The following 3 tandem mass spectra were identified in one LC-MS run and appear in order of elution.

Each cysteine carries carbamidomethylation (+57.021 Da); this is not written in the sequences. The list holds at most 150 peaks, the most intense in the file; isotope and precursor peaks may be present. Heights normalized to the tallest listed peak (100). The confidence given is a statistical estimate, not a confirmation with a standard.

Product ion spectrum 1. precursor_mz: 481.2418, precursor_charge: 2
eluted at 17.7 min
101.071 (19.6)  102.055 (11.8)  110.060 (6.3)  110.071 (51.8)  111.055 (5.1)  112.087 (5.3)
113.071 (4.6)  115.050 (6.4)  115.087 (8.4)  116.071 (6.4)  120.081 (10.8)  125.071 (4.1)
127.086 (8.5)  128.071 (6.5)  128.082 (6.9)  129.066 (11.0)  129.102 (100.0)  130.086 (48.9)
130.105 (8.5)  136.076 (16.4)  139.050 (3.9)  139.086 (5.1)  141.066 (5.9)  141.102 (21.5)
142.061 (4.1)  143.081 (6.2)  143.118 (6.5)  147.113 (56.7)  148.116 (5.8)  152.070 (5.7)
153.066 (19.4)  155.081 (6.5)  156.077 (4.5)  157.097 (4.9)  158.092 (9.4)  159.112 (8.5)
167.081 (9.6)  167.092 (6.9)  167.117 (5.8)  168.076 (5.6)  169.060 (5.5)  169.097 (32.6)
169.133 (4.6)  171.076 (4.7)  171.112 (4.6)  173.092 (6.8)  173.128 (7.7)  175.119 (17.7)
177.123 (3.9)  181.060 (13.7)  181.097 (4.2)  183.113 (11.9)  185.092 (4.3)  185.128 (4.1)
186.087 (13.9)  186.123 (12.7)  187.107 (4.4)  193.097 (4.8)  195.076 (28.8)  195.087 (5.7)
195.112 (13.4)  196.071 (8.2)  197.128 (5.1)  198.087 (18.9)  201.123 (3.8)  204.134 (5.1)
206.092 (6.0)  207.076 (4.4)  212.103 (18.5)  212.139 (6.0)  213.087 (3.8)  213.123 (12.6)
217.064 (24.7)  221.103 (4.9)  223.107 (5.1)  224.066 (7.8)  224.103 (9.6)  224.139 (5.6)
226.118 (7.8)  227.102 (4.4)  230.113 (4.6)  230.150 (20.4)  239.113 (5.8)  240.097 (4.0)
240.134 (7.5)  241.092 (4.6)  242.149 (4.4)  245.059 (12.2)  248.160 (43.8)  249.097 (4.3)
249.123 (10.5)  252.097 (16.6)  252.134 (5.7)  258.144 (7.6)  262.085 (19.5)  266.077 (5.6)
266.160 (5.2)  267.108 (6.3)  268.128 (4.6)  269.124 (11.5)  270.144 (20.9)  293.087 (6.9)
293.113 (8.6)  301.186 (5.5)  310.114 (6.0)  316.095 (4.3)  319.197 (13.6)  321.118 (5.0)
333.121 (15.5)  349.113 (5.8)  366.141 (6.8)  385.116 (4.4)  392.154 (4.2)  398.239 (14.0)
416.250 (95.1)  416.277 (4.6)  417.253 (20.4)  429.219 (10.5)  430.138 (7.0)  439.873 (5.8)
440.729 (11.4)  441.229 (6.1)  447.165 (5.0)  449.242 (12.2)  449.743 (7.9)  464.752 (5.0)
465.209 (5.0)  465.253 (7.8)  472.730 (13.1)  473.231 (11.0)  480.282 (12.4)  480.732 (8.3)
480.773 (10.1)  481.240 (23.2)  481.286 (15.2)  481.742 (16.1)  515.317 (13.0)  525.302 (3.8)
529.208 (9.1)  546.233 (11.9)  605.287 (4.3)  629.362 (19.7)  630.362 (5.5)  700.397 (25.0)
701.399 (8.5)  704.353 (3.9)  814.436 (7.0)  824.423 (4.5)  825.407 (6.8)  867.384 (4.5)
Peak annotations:
- y_1-H2O, 129.102
- y_1-NH3, 130.086
- y_1-H2O M+1, 130.105
- y_1, 147.113
- y_1 M+1, 148.116
- b_2-CH4SO, 198.087
- y_2-H2O, 230.150
- b_2-NH3, 245.059
- y_2, 248.160
- int. PAT-H2O, 252.134
- b_2, 262.085
- b_3-CH4SO, 269.124
- int. PAT, 270.144
- y_3-H2O, 301.186
- b_3-NH3, 316.095
- y_3, 319.197
- b_3, 333.121
- y_4-H2O, 398.239
- y_4, 416.250
- y_4 M+1, 417.253
- b_4-NH3, 430.138
- b_4, 447.165
- p-CH4SO²⁺, 449.242
- p-CH4SO²⁺ M+1, 449.743
- p-NH3²⁺, 472.730
- p-NH3²⁺ M+1, 473.231
- p²⁺, 481.240
- p²⁺ M+1, 481.742
- y_5, 515.317
- b_5-NH3, 529.208
- b_5, 546.233
- y_6, 629.362
- y_6 M+1, 630.362
- y_7, 700.397
- y_7 M+1, 701.399
- y_8, 814.436
Proposed peptides: {"M(+15.99)NANVPATK": "very high, 99%"}
Chemical formula: C39H68N12O14S; Calculated monoisotopic mass: 960.4699 Da; Error: -0.9 ppm; Bond coverage: 8 of 8

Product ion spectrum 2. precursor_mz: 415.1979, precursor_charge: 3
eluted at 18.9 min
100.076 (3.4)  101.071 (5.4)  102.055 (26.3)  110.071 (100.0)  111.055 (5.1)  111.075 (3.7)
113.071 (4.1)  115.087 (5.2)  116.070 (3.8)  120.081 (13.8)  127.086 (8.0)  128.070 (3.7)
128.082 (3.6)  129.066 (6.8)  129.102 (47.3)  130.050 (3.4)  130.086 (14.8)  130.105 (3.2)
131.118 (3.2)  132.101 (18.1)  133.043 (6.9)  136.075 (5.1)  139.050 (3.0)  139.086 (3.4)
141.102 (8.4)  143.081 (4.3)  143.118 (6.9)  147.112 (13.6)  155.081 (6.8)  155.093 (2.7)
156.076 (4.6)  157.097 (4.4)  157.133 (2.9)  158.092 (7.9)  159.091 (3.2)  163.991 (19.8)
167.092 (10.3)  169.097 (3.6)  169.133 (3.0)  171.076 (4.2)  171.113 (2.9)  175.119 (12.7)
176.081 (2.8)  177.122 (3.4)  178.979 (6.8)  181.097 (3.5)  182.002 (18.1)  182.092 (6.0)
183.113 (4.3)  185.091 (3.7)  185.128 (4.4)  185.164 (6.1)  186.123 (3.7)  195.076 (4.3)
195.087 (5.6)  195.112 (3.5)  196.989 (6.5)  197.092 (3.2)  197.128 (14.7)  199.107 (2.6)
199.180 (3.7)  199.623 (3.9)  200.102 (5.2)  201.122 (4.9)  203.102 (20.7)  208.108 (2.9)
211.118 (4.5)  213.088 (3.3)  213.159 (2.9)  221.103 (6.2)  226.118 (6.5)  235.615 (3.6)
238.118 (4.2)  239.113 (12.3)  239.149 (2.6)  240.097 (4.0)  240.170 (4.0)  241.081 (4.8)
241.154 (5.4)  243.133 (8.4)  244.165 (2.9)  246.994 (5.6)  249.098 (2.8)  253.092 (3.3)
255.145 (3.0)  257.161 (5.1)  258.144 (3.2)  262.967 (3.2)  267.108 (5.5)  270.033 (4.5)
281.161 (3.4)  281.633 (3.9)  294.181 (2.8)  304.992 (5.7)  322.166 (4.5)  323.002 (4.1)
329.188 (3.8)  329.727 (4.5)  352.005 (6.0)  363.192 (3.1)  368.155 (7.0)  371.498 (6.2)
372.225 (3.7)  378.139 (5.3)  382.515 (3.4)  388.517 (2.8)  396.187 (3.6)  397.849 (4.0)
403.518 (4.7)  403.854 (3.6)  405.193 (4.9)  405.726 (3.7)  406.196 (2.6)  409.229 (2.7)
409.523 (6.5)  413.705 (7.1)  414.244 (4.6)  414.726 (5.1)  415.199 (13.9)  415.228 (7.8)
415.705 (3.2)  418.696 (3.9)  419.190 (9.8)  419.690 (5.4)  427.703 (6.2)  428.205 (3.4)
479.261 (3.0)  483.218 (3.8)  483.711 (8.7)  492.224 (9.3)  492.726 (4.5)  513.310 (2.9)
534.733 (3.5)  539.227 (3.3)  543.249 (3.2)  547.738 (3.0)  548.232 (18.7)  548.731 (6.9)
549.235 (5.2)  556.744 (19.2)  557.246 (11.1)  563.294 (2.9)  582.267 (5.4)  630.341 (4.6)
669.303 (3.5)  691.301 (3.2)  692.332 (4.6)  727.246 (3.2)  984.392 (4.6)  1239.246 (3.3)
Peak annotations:
- imm(E), 102.055
- imm(H), 110.071
- imm(H) M+1, 111.075
- b_2²⁺, 129.102
- y_1, 132.101
- b_4-NH3²⁺, 235.615
- b_2-NH3, 240.170
- y_2-H2O, 243.133
- int. ETH, 368.155
- b_3, 372.225
- p-NH3³⁺, 409.523
- p³⁺, 415.199
- b_7-H2O²⁺, 418.696
- b_7-NH3²⁺, 419.190
- b_7-NH3²⁺ M+1, 419.690
- b_7²⁺, 427.703
- b_7²⁺ M+1, 428.205
- b_8-H2O²⁺, 483.218
- b_8-NH3²⁺, 483.711
- b_8²⁺, 492.224
- b_8²⁺ M+1, 492.726
- b_9-H2O²⁺, 547.738
- b_9-NH3²⁺, 548.232
- b_9-NH3²⁺ M+1, 548.731
- b_9-NH3²⁺ M+2, 549.235
- b_9²⁺, 556.744
- b_9²⁺ M+1, 557.246
Proposed peptides: {"KKDDETHEEL": "high, 95%"}
Chemical formula: C51H82N14O22; Calculated monoisotopic mass: 1242.5728 Da; Error: -0.8 ppm; Bond coverage: 5 of 9

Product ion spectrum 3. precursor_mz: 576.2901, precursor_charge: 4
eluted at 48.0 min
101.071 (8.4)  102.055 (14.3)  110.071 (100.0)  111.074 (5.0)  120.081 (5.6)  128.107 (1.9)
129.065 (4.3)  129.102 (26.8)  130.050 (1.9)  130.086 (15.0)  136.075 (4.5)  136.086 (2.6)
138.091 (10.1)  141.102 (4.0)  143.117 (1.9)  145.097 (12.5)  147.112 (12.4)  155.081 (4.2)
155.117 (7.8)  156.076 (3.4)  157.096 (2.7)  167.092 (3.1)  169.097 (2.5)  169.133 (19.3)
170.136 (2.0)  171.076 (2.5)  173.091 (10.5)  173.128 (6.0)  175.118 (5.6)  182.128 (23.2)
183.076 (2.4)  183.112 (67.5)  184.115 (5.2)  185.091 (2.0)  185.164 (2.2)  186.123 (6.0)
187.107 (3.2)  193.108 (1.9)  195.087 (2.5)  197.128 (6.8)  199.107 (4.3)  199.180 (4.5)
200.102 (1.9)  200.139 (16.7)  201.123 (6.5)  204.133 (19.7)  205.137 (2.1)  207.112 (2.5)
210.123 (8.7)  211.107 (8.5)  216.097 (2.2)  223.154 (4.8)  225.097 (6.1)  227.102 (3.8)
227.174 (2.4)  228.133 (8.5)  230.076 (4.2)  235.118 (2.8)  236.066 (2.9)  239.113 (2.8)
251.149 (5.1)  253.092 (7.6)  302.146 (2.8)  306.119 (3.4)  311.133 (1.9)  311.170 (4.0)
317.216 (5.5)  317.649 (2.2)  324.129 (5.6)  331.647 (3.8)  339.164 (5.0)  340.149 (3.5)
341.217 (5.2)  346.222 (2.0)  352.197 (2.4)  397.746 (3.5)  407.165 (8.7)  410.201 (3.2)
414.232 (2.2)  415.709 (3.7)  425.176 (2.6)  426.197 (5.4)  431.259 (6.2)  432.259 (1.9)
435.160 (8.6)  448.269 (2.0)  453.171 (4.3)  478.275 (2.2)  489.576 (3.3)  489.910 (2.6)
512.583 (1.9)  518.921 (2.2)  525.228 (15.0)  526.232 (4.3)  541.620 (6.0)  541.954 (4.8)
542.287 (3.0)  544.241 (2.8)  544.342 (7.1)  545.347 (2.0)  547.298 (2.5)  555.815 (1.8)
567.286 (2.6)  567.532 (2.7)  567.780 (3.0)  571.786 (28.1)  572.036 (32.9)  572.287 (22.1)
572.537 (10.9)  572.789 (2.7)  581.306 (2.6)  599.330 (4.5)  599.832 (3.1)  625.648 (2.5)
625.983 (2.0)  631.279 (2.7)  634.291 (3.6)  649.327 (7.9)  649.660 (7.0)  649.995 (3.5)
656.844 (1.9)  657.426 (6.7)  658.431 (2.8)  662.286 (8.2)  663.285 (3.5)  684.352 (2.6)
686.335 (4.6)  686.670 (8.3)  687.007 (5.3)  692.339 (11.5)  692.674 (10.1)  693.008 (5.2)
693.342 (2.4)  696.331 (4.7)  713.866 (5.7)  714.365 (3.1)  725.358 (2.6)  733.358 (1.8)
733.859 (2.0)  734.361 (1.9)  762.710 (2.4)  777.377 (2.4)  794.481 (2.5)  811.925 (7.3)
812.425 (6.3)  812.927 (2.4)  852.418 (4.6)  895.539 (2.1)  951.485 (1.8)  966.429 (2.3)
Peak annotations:
- a_1, 101.071
- imm(E), 102.055
- imm(H), 110.071
- imm(H) M+1, 111.074
- y_1-H2O, 129.102
- y_1-NH3, 130.086
- y_1, 147.112
- int. PV-CO, 169.133
- int. PV-CO M+1, 170.136
- y_2-H2O, 186.123
- y_2-NH3, 187.107
- int. PV, 197.128
- int. LI-CO, 199.180
- a_2, 200.139
- y_2, 204.133
- y_2 M+1, 205.137
- b_2-H2O, 210.123
- b_2-NH3, 211.107
- int. TN, 216.097
- int. HL-CO, 223.154
- int. DH-CO, 225.097
- int. LI, 227.174
- b_2, 228.133
- int. ND, 230.076
- int. HP, 235.118
- int. TH, 239.113
- int. HL, 251.149
- int. DH, 253.092
- int. PVN, 311.170
- y_3, 317.216
- int. ADH, 324.129
- b_6-H2O²⁺, 331.647
- b_3-H2O, 339.164
- b_3-NH3, 340.149
- int. LIN, 341.217
- int. THL, 352.197
- y_7²⁺, 397.746
- b_4-H2O, 410.201
- y_4-NH3, 414.232
- int. PVND, 426.197
- y_4, 431.259
- y_4 M+1, 432.259
- y_8²⁺, 448.269
- int. EADH, 453.171
- int. HLIN, 478.275
- b_5-H2O, 525.228
- b_5-H2O M+1, 526.232
- y_15³⁺, 541.620
- y_15³⁺ M+1, 541.954
- y_15³⁺ M+2, 542.287
- b_10-H2O²⁺, 544.241
- y_5, 544.342
- y_5 M+1, 545.347
- y_10-NH3²⁺, 547.298
- y_10²⁺, 555.815
- p-H2O⁴⁺, 571.786
- p-NH3⁴⁺, 572.036
- p-NH3⁴⁺ M+1, 572.287
- p-NH3⁴⁺ M+2, 572.537
- p-NH3⁴⁺ M+3, 572.789
- y_11²⁺, 599.330
- y_11²⁺ M+1, 599.832
- y_17³⁺, 625.648
- y_17³⁺ M+1, 625.983
- y_18³⁺, 649.327
- y_18³⁺ M+1, 649.660
- y_18³⁺ M+2, 649.995
- y_12²⁺, 656.844
- y_6, 657.426
- y_6 M+1, 658.431
- b_6-H2O, 662.286
- b_6-H2O M+1, 663.285
- y_19³⁺, 692.339
- y_19³⁺ M+1, 692.674
- y_19³⁺ M+2, 693.008
- y_19³⁺ M+3, 693.342
- y_13²⁺, 713.866
- y_13²⁺ M+1, 714.365
- y_20³⁺, 725.358
- y_7, 794.481
- y_15²⁺, 811.925
- y_15²⁺ M+1, 812.425
- y_15²⁺ M+2, 812.927
- y_8, 895.539
Proposed peptides: {"QVEADHPVNDSTNTHLINIGK": "very high, 99%"}
Chemical formula: C97H156N30O35; Calculated monoisotopic mass: 2301.1349 Da; Error: -1.6 ppm; Bond coverage: 17 of 20

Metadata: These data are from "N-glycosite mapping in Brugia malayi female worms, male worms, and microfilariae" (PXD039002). Taxonomy: Brugia malayi. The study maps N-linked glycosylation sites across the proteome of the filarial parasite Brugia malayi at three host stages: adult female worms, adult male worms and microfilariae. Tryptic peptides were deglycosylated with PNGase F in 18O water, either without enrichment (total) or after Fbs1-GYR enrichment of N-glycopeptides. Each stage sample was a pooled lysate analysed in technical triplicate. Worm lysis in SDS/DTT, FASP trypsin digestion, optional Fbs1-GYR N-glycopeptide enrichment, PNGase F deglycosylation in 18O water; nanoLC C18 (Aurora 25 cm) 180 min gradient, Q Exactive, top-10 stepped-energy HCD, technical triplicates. Recorded for this sample: material: microfilariae; time: microfilariae; treatment: PNGase F deglycosylation in 18O water; extract: total tryptic peptides (no enrichment). Enzymatic digestion was performed using trypsin. The measurements used Q Exactive as the mass spectrometer and HCD for fragmentation.